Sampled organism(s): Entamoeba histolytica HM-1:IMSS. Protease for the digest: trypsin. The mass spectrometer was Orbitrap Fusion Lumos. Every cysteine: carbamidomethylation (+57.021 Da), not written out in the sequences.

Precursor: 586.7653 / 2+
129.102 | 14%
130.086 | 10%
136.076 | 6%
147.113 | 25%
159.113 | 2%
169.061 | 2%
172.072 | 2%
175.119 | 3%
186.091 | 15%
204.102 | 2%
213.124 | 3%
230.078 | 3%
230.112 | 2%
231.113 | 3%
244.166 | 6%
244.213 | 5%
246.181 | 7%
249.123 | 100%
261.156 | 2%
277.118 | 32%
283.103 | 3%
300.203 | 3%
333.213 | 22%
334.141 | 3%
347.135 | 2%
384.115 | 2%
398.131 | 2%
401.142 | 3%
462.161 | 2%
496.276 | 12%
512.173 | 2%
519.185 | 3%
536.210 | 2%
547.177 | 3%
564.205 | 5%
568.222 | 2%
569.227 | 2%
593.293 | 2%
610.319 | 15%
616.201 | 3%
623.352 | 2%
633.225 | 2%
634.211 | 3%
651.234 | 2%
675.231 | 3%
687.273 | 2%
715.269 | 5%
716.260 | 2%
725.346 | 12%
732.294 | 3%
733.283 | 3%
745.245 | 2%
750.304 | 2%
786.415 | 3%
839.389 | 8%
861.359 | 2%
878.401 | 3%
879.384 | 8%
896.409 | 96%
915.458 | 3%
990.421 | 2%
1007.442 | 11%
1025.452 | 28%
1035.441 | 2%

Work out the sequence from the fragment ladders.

Precursor: m/z 586.7653; charge: 2+; neutral mass: 1171.516 Da.

The y series goes from the C-terminus, and its starting value is water plus a proton (19.018):
y1 147.113: +128.095 = K
y2 246.181: +99.068 = V
y3 333.213: +87.032 = S
y4 496.276: +163.063 = Y
y5 610.319: +114.043 = N
y6 725.346: +115.027 = D
y7 839.389: +114.043 = N
y8 896.409: +57.020 = G
y9 1025.452: +129.043 = E
Final y -> MH+: 147.07 = F

From a start of one proton (1.007), the b ions read from the N-terminal end:
b2 277.118: +276.111 = a mass that would fit E + F
b3 334.141: +57.023 = G

Sequence matched: FEGNDNYSVK (theoretical mass 1171.515 Da).

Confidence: 99%
Fragment annotation: y1-H2O at 129.10 | y1-NH3 at 130.09 | immonium Y at 136.08 | y1 at 147.11 | internal-GN at 172.07 | internal-ND at 230.08 | y2 at 246.18 | a2 at 249.12 | b2 at 277.12 | y3 at 333.21 | b3 at 334.14 | internal-GNDN at 401.14 | y4 at 496.28 | y5-NH3 at 593.29 | y5 at 610.32 | y6 at 725.35 | y7 at 839.39 | y8-H2O at 878.40 | y8-NH3 at 879.38 | y8 at 896.41 | y9-H2O at 1007.44 | y9 at 1025.45